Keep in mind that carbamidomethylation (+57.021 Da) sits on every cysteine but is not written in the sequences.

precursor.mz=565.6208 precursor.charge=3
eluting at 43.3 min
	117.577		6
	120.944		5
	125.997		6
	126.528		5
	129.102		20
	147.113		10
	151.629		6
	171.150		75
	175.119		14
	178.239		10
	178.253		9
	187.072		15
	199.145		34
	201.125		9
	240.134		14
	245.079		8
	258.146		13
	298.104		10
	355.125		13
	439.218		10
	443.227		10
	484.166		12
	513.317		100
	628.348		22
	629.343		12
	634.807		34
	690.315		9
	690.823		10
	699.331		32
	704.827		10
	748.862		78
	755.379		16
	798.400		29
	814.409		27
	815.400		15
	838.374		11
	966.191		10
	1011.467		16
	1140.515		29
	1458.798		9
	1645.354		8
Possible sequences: {"VVVEKEDDVDKYEK": "99%"}
Mods: none
Formula: C74H119N17O28
Calculated monoisotopic mass: 1693.8410 Da
Precursor error: -0.3 ppm
Explained intensity: 52%
Taxon: Caenorhabditis elegans
Neutral mass: 1693.841 Da
Annotation:
	117.577		6 = ?
	120.944		5 = ?
	125.997		6 = ?
	126.528		5 = ?
	129.102		20 = y1-H2O
	147.113		10 = y1
	151.629		6 = ?
	171.150		75 = a2
	175.119		14 = ?
	178.239		10 = ?
	178.253		9 = ?
	187.072		15 = ?
	199.145		34 = b2
	201.125		9 = ?
	240.134		14 = ?
	245.079		8 = internal-ED
	258.146		13 = y2-H2O
	298.104		10 = ?
	355.125		13 = ?
	439.218		10 = y3
	443.227		10 = ?
	484.166		12 = ?
	513.317		100 = ?
	628.348		22 = ?
	629.343		12 = ?
	634.807		34 = y10²⁺
	690.315		9 = y11-H2O²⁺
	690.823		10 = y11-NH3²⁺
	699.331		32 = y11²⁺
	704.827		10 = ?
	748.862		78 = y12²⁺
	755.379		16 = ?
	798.400		29 = y13²⁺
	814.409		27 = ?
	815.400		15 = ?
	838.374		11 = ?
	966.191		10 = ?
	1011.467		16 = y8
	1140.515		29 = y9
	1458.798		9 = ?
	1645.354		8 = ?

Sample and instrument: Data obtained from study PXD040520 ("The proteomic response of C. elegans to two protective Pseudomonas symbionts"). The sample is from Caenorhabditis elegans. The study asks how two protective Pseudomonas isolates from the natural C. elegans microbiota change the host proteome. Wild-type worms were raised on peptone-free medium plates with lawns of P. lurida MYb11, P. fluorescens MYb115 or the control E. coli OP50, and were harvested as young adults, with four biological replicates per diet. Recorded for this sample: material: whole body; genotype: wild type; treatment: Escherichia coli OP50 (control); time: 12 h post L4 (young adult); medium: peptone-free medium plates. Protease: trypsin. MS/MS on Orbitrap Fusion Lumos, fragmentation by HCD.